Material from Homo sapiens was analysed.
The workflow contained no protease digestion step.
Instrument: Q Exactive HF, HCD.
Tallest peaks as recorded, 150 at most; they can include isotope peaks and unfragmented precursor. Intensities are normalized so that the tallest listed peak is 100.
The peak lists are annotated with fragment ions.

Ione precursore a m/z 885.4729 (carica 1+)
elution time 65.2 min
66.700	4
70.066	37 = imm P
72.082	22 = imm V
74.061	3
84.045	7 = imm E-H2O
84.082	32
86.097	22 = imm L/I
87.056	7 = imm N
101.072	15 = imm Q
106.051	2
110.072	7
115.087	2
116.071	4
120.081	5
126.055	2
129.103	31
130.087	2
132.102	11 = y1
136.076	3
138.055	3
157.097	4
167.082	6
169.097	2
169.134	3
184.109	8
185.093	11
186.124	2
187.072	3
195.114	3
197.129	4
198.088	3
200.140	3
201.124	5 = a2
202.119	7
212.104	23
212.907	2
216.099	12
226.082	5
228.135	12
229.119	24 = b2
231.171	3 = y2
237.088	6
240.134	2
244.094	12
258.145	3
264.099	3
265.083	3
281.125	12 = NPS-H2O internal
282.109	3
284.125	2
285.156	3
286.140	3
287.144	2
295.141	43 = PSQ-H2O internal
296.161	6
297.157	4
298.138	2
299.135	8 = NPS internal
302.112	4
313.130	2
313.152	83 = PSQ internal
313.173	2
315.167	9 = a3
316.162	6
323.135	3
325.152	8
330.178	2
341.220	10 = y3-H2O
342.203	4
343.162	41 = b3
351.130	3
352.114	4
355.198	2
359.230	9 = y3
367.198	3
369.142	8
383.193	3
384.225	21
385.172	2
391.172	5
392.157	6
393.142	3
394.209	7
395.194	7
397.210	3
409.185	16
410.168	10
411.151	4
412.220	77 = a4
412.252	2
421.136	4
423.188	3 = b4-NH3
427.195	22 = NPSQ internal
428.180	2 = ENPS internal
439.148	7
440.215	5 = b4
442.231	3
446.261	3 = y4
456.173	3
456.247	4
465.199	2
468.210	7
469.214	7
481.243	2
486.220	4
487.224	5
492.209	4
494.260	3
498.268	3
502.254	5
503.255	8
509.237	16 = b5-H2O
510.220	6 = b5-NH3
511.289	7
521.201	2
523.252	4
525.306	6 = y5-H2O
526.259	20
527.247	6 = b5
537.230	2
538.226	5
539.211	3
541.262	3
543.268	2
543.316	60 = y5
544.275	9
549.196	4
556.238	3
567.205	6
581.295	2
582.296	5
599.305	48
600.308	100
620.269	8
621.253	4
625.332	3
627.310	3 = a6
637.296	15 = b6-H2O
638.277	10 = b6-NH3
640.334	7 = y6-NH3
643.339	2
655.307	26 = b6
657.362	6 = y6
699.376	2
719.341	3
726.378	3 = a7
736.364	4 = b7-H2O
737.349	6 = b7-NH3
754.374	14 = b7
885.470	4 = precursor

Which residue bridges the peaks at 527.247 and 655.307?
The step is 128.060; glutamine (Q) has residue mass 128.059 and matches it.

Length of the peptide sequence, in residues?
A total of 8 residues.

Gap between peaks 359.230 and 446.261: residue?
They sit 87.031 apart, and that matches serine (S) (residue mass 87.032).

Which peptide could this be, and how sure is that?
{"VENPSQVL": 0.99}

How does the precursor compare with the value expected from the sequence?
The computed m/z is 885.4676; the error is therefore +6.0 ppm.